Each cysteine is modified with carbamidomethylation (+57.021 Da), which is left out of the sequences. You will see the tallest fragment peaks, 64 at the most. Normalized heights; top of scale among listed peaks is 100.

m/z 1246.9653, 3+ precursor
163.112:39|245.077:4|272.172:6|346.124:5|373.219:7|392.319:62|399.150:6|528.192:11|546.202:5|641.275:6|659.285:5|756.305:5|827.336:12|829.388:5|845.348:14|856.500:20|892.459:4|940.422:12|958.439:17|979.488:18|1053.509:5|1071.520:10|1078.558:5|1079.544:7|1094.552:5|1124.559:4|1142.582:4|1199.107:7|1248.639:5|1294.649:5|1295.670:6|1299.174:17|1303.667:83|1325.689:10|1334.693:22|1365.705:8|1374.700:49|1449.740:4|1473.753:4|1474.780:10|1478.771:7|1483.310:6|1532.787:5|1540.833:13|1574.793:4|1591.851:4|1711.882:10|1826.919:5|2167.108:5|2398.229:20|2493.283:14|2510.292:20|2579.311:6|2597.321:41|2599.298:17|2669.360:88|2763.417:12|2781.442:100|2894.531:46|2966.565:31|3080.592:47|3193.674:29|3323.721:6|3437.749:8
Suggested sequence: EATDELDALLASLTENLIDHTVAPQVSSTSMITPR, confident
Modified residues: none
Elemental formula: C159H264N42O59S
Theoretical neutral mass: 3737.8670 Da
Bond coverage: 19 of 34
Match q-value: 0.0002
From protein: Band 4.1-like protein 5 (EPB41L5, Q9HCM4)
Residues: 630-664
Labelled peaks: 245.077 is internal DE | 272.172 is y2 | 346.124 is internal TDE | 373.219 is y3 | 399.150 is b4-H2O | 528.192 is b5-H2O | 546.202 is b5 | 641.275 is b6-H2O | 659.285 is b6 | 756.305 is b7-H2O | 827.336 is b8-H2O | 845.348 is b8 | 892.459 is y8 | 940.422 is b9-H2O | 958.439 is b9 | 979.488 is y9 | 1053.509 is b10-H2O | 1071.520 is b10 | 1078.558 is y10 | 1124.559 is b11-H2O | 1199.107 is y22^2 | 1299.174 is y24^2 | 1303.667 is y12 | 1325.689 is y25-H2O^2 | 1334.693 is y25^2 | 1374.700 is y13 | 1474.780 is y28-NH3^2 | 1711.882 is y16 | 1826.919 is y17 | 2167.108 is y20 | 2493.283 is y23-NH3 | 2510.292 is y23 | 2579.311 is y24-H2O | 2597.321 is y24 | 2763.417 is y26-H2O | 2781.442 is y26 | 2894.531 is y27 | 3080.592 is y29 | 3193.674 is y30 | 3437.749 is y32

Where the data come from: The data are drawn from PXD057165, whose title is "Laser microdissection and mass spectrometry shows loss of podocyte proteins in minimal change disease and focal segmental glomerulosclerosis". Sample source (organism): Homo sapiens. Recorded for this sample: material: kidney glomeruli (laser-microdissected, FFPE biopsy); clinical group: minimal change disease. Digested with trypsin. Measured on Q Exactive.